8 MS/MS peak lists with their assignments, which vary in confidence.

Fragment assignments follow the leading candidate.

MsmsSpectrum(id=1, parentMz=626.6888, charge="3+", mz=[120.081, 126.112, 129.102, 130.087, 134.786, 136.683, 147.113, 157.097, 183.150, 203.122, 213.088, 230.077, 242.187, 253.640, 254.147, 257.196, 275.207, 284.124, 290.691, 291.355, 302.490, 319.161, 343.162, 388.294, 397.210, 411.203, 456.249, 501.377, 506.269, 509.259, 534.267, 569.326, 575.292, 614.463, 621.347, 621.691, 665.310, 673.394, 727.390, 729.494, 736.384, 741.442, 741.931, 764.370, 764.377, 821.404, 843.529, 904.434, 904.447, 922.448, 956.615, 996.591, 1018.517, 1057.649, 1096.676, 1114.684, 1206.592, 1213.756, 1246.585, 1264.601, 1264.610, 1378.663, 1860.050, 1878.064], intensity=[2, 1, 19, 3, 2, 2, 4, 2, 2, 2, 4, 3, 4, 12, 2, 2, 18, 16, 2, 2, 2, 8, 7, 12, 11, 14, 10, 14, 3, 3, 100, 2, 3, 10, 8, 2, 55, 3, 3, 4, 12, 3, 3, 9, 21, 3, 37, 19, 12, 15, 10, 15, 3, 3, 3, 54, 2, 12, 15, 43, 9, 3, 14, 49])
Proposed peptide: no confident match
Neutral mass: 1877.045 Da

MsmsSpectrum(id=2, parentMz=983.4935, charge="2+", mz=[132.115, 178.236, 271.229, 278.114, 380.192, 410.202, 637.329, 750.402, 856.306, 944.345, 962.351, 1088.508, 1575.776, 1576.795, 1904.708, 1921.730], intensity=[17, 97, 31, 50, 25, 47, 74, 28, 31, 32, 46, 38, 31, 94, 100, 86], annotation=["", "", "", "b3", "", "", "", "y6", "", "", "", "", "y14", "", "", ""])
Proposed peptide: GYGIPDGESLNIFDVLEK
Assignment confidence: 60%
Other candidates: none
Neutral mass: 1964.972 Da

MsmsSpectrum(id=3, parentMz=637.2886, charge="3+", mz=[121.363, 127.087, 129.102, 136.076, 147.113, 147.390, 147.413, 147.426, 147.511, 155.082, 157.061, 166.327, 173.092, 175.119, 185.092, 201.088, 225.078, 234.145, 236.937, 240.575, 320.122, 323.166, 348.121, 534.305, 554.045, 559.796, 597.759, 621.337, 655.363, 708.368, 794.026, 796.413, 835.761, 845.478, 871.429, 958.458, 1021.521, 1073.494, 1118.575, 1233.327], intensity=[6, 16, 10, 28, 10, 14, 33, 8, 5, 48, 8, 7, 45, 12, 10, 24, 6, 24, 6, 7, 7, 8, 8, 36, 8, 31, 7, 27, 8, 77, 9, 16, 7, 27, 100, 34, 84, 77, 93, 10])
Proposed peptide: unknown
Neutral mass: 1908.844 Da

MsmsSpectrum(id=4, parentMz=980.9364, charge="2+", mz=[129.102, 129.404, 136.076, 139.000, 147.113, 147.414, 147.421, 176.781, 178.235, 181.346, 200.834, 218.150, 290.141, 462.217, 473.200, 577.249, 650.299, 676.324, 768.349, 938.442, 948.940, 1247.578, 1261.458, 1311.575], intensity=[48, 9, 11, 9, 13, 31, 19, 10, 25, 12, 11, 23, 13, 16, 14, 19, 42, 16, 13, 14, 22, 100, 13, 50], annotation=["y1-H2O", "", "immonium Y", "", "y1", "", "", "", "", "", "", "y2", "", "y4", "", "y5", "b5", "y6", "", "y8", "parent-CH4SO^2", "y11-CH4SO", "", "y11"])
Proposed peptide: KFMQDPM[Oxidation]EVYVDDEAK
Assignment confidence: 90%
Other candidates: none
Formula: C85H129N19O30S2
Calculated monoisotopic mass: 1959.8594 Da
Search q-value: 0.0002
Organism: Spodoptera frugiperda
Neutral mass: 1959.858 Da

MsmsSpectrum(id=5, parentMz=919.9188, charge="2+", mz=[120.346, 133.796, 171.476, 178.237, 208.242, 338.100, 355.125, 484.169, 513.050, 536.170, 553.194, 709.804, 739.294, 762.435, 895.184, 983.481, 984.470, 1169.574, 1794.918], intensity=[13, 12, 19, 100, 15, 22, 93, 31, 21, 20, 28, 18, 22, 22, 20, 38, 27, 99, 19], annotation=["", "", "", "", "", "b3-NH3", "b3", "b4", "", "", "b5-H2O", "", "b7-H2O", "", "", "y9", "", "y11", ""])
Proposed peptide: [Gln->pyro-Glu]-QNEESVSVGEVMAMFAK
Assignment confidence: 90%
Other candidates: none
Formula: C78H123N19O28S2
Calculated monoisotopic mass: 1837.8226 Da
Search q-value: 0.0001
Organism: Trichoplusia ni
Neutral mass: 1837.823 Da

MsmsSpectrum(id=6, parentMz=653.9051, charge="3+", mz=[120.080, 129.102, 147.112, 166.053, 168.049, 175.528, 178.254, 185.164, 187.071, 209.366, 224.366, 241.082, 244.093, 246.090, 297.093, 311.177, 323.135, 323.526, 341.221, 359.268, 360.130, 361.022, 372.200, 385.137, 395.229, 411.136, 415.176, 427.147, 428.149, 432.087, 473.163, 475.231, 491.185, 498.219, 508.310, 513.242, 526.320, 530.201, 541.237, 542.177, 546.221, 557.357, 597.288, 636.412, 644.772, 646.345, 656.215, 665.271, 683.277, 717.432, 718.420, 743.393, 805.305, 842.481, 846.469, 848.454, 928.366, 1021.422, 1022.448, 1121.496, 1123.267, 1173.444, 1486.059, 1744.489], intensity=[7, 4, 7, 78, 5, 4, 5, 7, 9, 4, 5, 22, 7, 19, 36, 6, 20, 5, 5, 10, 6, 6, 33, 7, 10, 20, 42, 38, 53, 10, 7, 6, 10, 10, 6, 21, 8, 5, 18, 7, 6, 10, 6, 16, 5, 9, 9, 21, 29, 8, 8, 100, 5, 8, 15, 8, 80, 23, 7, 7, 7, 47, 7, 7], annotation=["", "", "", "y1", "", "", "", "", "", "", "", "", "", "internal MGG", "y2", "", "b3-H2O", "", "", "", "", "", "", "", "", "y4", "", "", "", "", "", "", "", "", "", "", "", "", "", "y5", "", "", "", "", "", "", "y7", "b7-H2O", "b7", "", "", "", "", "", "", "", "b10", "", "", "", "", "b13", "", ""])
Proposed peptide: EPNPMGGMGGMGGMGGMGGMM[Oxidation]
Assignment confidence: 90%
Other candidates: none
Formula: C74H122N22O26S7
Calculated monoisotopic mass: 1958.6946 Da
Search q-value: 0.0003
Organism: Trichoplusia ni
Neutral mass: 1958.693 Da

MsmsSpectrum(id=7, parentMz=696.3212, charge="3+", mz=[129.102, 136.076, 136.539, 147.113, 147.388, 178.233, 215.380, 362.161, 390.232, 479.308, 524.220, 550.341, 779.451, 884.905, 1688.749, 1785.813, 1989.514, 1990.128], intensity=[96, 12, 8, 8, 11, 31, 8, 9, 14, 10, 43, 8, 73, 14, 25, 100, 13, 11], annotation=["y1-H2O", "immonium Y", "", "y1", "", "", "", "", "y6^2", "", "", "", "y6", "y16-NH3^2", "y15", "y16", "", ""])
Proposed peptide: [Acetyl]-MKPSGGGDDYEEPEHLRK
Assignment confidence: 60%
Other candidates: none
Neutral mass: 2085.942 Da

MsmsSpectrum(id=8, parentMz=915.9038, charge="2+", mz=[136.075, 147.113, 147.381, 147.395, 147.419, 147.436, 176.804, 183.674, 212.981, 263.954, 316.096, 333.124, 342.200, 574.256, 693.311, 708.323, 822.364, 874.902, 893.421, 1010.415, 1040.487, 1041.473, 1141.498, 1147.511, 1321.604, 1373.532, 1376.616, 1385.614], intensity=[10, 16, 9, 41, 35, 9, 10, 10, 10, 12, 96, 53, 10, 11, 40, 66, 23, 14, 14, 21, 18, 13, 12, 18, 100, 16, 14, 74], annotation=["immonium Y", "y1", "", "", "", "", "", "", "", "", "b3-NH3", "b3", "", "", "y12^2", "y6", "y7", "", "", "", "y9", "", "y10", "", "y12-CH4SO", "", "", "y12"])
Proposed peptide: QGM[Oxidation]LPM[Oxidation]TFANPADYDK
Assignment confidence: 90%
Other candidates: none
Formula: C79H119N19O27S2
Calculated monoisotopic mass: 1829.7964 Da
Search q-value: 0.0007
Organism: Trichoplusia ni
Neutral mass: 1829.793 Da

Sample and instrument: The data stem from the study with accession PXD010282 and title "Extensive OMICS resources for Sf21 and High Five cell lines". Species listed for the study: Spodoptera frugiperda and Trichoplusia ni. Proteins were subjected to digestion with trypsin. Peaks come from MaxQuant's processed lists, in which most multiply charged fragments are given as 1+.